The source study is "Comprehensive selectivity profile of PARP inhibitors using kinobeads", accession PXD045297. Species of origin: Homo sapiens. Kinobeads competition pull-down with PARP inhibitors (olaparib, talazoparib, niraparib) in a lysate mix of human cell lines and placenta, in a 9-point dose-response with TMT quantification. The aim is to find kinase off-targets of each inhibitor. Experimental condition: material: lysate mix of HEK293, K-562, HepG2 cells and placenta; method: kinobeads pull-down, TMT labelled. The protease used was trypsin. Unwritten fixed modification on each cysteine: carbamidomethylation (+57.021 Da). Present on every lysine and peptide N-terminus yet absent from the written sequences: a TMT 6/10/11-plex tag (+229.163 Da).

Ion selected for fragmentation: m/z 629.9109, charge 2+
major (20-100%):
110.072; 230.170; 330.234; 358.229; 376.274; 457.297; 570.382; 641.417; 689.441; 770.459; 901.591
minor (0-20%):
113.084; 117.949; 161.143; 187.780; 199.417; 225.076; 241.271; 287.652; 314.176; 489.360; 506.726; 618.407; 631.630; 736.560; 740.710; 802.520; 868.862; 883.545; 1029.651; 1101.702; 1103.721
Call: QVLAELK
Conf.: 99%
Mass error: +0.8 ppm; Matched intensity: 76%; Bond coverage: 6 of 6
Peaks accounted for:
y1	376.274
y2	489.360
y3	618.407
y4	689.441
y5	802.520
y6	901.591
b1	358.229
b2	457.297
b3	570.382
b4	641.417
b5	770.459
b6	883.545
a1	330.234
whole tag	230.170